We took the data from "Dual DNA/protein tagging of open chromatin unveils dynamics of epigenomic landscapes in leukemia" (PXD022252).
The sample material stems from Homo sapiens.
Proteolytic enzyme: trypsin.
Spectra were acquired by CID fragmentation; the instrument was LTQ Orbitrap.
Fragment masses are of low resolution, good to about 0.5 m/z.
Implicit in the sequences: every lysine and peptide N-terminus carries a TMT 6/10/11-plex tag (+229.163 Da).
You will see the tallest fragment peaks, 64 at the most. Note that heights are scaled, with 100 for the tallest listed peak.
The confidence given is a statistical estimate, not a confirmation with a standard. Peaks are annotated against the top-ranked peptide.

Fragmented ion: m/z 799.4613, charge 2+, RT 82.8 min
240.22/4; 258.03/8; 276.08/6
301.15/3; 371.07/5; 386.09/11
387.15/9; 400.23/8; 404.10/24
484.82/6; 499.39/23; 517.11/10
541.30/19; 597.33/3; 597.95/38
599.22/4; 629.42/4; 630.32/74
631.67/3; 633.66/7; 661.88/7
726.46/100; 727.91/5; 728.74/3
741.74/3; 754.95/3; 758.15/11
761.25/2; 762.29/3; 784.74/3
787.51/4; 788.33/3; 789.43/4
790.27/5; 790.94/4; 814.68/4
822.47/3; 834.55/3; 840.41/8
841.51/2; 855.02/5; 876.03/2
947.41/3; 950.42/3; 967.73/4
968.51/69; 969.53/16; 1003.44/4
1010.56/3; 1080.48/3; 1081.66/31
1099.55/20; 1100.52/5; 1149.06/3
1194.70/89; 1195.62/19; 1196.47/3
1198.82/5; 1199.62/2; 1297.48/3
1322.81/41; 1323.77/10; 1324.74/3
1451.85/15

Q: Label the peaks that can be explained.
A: [(258.03, "y2-18"), (276.08, "y2"), (301.15, "b1"), (386.09, "y3-18"), (400.23, "b2"), (404.10, "y3"), (499.39, "b3"), (517.11, "y4"), (630.32, "y5 or b4"), (822.47, "b6-18"), (840.41, "b6"), (841.51, "b6 iso1"), (968.51, "y8"), (969.53, "y8 iso1"), (1081.66, "b8"), (1099.55, "y9"), (1100.52, "y9 iso1"), (1194.70, "b9"), (1195.62, "b9 iso1"), (1322.81, "b10"), (1323.77, "b10 iso1"), (1451.85, "b11")]

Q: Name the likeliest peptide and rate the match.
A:
#1 AVVMPLQLIQEQ, probability 99%

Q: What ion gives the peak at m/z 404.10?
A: m/z 404.10 is labelled y3, which refers to the last 3 residues (QEQ), charge 1+.

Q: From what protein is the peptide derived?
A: Kinesin-like protein KIF22 (KIF22, Q14807), residues 529 to 540.

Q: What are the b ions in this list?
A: b1, b2, b3, b6, b8, b9, b10 and b11.